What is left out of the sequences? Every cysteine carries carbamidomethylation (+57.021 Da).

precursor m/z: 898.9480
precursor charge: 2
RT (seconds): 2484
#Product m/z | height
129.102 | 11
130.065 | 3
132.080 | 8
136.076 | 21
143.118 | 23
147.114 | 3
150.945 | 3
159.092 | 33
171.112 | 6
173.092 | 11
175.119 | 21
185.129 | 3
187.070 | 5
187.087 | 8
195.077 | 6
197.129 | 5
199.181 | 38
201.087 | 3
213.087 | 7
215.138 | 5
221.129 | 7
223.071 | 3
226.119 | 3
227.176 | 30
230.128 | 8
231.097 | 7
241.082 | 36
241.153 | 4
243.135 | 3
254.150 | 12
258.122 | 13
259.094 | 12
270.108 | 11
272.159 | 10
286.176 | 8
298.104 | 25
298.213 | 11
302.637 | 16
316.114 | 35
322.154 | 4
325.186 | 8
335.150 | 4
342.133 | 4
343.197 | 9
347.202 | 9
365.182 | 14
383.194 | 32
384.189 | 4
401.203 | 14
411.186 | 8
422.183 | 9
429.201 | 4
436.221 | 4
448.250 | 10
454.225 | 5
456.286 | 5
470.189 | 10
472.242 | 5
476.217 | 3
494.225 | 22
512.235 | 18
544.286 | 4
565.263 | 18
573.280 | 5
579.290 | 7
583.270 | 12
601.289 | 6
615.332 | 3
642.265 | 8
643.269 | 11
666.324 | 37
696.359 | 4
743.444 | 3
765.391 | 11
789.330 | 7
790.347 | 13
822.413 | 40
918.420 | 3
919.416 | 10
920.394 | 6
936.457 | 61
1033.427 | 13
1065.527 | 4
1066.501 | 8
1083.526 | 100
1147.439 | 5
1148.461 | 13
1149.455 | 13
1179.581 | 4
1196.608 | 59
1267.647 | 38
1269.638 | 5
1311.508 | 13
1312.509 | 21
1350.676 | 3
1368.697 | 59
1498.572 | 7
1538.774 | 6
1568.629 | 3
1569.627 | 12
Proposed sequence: EEGITALFNGVSMTATR [confident, 99%]
Mods: none | Formula: C76H125N21O27S | Bond coverage: 14 of 16 | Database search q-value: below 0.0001 | Species: Echinococcus multilocularis | Precursor neutral mass: 1795.881 Da | Residues the ladder does not order: A15-T16
Annotation:
175.119 → y1
347.202 → y3
448.250 → y4
579.290 → y5
666.324 → y6
765.391 → y7
822.413 → y8
936.457 → y9
1083.526 → y10
1196.608 → y11
1267.647 → y12
1368.697 → y13
259.094 → b2
316.114 → b3
429.201 → b4
601.289 → b6
1066.501 → y10-NH3
1179.581 → y11-NH3
1350.676 → y13-H2O
241.082 → b2-H2O
298.104 → b3-H2O
411.186 → b4-H2O
512.235 → b5-H2O
583.270 → b6-H2O
696.359 → b7-H2O
231.097 → a2
401.203 → a4
143.118 → internal GI-CO
171.112 → internal GI
173.092 → internal TA
185.129 → internal AL
187.070 → internal EG
197.129 → internal IT-H2O
215.138 → internal IT
254.150 → internal GIT-H2O
272.159 → internal GIT
286.176 → internal ITA
343.197 → internal GITA
Likely interfering peptide: LIAWYDNEFGYSCR, charge 2, m/z 897.40; its peaks: b2 227.176, b3 298.213, y2 335.150, y3 422.183, y5 642.265, y6 789.330

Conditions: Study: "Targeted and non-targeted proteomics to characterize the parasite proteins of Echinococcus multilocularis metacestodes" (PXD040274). Sample species: Echinococcus multilocularis. Recorded for this sample: material: metacestode vesicle tissue; method: nanoLC C18, Q Exactive, data-dependent label-free. Digestion of the proteins employed trypsin. Fragmentation was carried out by HCD.